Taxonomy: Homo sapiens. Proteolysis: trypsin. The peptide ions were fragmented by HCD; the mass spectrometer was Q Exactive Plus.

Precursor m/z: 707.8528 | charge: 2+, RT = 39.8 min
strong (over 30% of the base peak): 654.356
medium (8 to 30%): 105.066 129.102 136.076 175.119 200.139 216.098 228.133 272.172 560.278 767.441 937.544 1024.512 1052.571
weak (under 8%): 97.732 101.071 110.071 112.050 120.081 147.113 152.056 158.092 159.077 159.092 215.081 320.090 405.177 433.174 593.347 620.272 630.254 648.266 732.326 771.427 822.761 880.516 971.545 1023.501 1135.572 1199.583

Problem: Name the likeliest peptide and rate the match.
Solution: SQM(ox)DGLIPGVEPR (99%)

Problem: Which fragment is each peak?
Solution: 101.071 (immonium Q), 158.092 (y1-NH3+), 175.119 (y1+), 216.098 (b2+), 272.172 (y2+), 320.090 (internal M(ox)DG), 433.174 (internal M(ox)DGL), 620.272 (a6+), 630.254 (b6-H2O+), 648.266 (b6+), 654.356 (y6+), 767.441 (y7+), 880.516 (y8+), 937.544 (y9+), 1052.571 (y10+)